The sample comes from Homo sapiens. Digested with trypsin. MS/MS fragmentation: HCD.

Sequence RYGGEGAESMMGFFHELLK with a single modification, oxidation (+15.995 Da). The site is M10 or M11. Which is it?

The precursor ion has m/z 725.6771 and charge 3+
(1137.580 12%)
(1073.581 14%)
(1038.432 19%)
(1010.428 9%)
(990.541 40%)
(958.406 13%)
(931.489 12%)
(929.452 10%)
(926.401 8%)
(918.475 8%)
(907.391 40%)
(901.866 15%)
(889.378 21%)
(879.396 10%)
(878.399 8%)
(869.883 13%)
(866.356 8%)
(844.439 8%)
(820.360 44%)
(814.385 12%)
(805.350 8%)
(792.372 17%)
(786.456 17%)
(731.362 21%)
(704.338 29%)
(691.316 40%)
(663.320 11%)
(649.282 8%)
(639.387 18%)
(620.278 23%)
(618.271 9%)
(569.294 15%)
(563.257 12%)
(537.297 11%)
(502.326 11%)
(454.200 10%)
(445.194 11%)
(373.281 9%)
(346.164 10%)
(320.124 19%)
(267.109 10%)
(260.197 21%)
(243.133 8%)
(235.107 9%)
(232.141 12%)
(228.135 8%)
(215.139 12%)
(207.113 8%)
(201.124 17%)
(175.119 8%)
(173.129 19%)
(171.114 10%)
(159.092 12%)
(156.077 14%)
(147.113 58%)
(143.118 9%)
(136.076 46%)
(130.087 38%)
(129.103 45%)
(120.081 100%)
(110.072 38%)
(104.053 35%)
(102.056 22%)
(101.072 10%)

site: M11 | peptide: RYGGEGAESMM[Oxidation]GFFHELLK. Fits M11, not M10: y9 2+ at 569.294, b10 at 1038.432 and y9 at 1137.580.

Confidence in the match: 90%
Fragment assignments:
* 102.056 = immonium E
* 104.053 = immonium M
* 110.072 = immonium H
* 120.081 = immonium F
* 129.103 = y1-H2O
* 130.087 = y1-NH3
* 136.076 = immonium Y
* 147.113 = y1
* 215.139 = EL-CO internal
* 243.133 = EL internal
* 260.197 = y2
* 267.109 = HE internal
* 346.164 = b7 2+
* 373.281 = y3
* 445.194 = b9-H2O 2+
* 454.200 = b9 2+
* 502.326 = y4
* 537.297 = y9-CH4SO 2+
* 563.257 = b5
* 569.294 = y9 2+
* 620.278 = b6
* 639.387 = y5
* 663.320 = a7
* 691.316 = b7
* 704.338 = p-CH4SO 3+
* 786.456 = y6
* 820.360 = b8
* 879.396 = a9
* 889.378 = b9-H2O
* 901.866 = b16 2+
* 907.391 = b9
* 958.406 = b17 2+
* 990.541 = y8
* 1038.432 = b10
* 1073.581 = y9-CH4SO
* 1137.580 = y9